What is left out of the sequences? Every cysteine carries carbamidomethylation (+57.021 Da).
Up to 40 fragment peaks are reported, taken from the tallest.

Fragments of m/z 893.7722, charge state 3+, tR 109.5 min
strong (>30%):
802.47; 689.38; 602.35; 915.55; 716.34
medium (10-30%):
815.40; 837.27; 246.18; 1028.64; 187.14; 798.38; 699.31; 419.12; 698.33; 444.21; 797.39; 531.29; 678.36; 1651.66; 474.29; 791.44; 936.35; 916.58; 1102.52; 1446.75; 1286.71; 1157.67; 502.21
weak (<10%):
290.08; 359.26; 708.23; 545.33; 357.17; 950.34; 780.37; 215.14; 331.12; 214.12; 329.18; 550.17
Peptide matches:
1. TICAGNVVTGEMCEELILSGADIVK (prob. 99%)
Modified residues: only the fixed ones | Chemical formula: C112H191N29O40S3 | Share of listed intensity explained: 83% | Cleavages seen: 16 of 24 | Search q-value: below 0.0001 | From protein: GMP reductase (guaC, Q8X984) | Position in protein: 153-177 | Species: Escherichia coli | Neutral mass: 2678.295 Da | Residues the ladder does not order: T1-I2, C3-V7, T9-E11, V24-K25
Peaks accounted for: a2 (187.14); int. NV (214.12); b2 (215.14); y2 (246.18); int. CE (290.08); int. LSGA (329.18); int. SGAD (331.12); int. GADI (357.17); y3 (359.26); int. CEE (419.12); y4 (474.29); y5 (545.33); int. EMCE (550.17); y6 (602.35); y7 (689.38); b7-H2O (698.33); b7-NH3 (699.31); b7 (716.34); b8-H2O (797.39); b8-NH3 (798.38); y8 (802.47); b8 (815.40); y9 (915.55); y10 (1028.64); b11 (1102.52); y11 (1157.67); y12 (1286.71); y13 (1446.75); b15 (1651.66)

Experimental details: The origin of the sample is Escherichia coli. Protein digestion was performed with trypsin. The peptide ions were fragmented by HCD; the mass spectrometer was Q Exactive Plus.